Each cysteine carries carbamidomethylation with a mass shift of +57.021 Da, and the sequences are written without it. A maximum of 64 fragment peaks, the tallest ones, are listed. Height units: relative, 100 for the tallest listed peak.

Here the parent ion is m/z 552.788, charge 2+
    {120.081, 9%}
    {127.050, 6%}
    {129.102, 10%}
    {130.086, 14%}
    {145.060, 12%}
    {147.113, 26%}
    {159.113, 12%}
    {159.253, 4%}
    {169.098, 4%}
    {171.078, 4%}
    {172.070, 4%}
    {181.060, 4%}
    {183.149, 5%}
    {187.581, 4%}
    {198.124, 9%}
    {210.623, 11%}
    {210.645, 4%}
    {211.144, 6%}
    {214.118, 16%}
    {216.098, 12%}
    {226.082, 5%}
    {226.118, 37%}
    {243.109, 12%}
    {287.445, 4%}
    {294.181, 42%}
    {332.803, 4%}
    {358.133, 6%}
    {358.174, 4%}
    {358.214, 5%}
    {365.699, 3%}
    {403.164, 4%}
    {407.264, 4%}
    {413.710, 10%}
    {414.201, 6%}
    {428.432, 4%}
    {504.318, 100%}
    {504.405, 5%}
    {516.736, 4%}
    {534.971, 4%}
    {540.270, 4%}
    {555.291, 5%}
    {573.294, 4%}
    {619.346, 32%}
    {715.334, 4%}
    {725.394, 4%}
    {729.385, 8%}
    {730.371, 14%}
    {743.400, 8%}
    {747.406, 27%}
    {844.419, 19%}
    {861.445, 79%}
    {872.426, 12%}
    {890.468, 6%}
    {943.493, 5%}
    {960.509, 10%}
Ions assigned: 147.113 y1 +K | 294.181 y2 +F | 407.264 y3 +I | 504.318 y4 +P | 619.346 y5 +D | 747.406 y6 +Q | 861.445 y7 +N | 960.509 y8 +V | 145.060 b2 +GS | 358.174 b4 +VN | 129.102 y1-H2O | 130.086 y1-NH3 | 729.385 y6-H2O | 730.371 y6-NH3 | 844.419 y7-NH3 | 943.493 y8-NH3 | 127.050 b2-H2O | 226.118 b3-H2O | 183.149 internal-PI-CO | 211.144 internal-PI | 214.118 internal-VN | 243.109 internal-NQ | 358.133 internal-NQD | 358.214 internal-PIF | 120.081 Imm-F
Best hit: GSVNQDPIFK
Estimated probability: 99%
Formula: C49H77N13O16
Share of listed intensity explained: 75%
Backbone bonds with an ion: 8 of 9
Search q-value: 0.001
Measured neutral mass: 1103.561 Da

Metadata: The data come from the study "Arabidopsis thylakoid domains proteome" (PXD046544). Sample organism: Arabidopsis thaliana. Sample conditions: strain: Col-0; genotype: wild type; material: thylakoid stroma lamellae fraction. Proteins were digested with trypsin. Mass spectrometer Q Exactive, fragmentation HCD.